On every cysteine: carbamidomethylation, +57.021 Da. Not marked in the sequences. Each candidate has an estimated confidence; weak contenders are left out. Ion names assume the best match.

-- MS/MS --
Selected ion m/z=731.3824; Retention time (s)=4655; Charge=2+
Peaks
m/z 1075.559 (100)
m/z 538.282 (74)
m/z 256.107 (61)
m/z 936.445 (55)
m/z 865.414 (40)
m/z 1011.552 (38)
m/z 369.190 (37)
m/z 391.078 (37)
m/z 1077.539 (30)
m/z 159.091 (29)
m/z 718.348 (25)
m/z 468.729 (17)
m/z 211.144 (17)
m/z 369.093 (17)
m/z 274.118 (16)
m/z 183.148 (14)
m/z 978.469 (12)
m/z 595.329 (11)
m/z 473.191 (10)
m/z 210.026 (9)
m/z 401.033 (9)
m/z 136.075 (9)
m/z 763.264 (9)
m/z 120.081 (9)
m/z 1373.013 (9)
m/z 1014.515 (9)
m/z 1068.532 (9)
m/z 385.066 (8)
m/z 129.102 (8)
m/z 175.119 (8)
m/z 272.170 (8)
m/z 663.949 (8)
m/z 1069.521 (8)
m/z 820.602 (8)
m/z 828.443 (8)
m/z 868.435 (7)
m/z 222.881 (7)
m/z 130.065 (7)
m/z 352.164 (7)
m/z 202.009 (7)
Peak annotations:
175.12,y(1) +R
272.17,y(2) +P
718.35,y(6)
865.41,y(7) +F
1075.56,y(9) +PL
538.28,y(9)^2+
274.12,b(2) +WS
1011.55,y(9)-CH4SO
256.11,b(2)-H2O
369.19,b(3)-H2O
183.15,int LP-CO
211.14,int LP
120.08,immonium F
159.09,immonium W
Top hit: WSLPLFGEM(+15.99)LPR [99%]
Formula: C69H104N16O17S; Calculated monoisotopic mass: 1460.7486 Da; Error: +1.1 ppm; Share of listed intensity explained: 59%; Cleavages seen: 6 of 11; Protein: Glycogen phosphorylase (glgP, P73511); Location: 386-397; Species: Synechocystis sp.; Precursor neutral mass: 1460.750 Da; Stretches of unproven order: W1-S2, P4-L5, G7-L10

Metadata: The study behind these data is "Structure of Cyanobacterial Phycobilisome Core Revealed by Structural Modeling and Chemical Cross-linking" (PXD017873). Source organism: Synechocystis sp. PCC 6803 substr. GT-S. The study aims to model the structure of the cyanobacterial phycobilisome core and its coupling to the photosystems. Isolated phycobilisome core preparations were cross-linked with an isotope-coded cross-linker, and the cross-links were identified by mass spectrometry. The cross-link restraints were combined with homology modeling. Sample details: treatment: BS3 chemical cross-linking. Peptides were generated by digestion with trypsin. MS instrument: Q Exactive HF.